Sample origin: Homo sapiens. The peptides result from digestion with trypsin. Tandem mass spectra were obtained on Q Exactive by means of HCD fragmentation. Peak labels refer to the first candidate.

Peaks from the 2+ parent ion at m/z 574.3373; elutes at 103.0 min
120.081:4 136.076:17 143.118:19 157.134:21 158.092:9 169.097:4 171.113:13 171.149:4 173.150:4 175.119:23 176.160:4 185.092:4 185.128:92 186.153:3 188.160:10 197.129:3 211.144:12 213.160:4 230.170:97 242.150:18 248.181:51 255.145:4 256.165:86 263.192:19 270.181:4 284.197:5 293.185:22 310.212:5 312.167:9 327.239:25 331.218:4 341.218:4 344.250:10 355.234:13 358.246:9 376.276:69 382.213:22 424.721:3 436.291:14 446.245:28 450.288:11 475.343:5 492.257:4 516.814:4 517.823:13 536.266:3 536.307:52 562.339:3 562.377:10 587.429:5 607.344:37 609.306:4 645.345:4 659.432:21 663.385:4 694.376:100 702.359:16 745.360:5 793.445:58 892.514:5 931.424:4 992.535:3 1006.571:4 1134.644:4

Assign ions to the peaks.
int. AV-CO = 143.118, a2+ = 157.134, int. AV = 171.113, b2+ = 185.128, cleaved tag = 230.170, int. AAV = 242.150, b3+ = 256.165, int. AVV = 270.181, a4+ = 327.239, int. AAVV = 341.218, b4+ = 355.234, y1+ = 376.276, b5-H2O+ = 436.291, y2+ = 536.307, y3+ = 607.344, y4+ = 694.376, y5+ = 793.445, y6+ = 892.514

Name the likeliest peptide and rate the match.
LAAVVSAC[Carbamidomethyl]K[TMT6plex]
Confidence in the match: 99%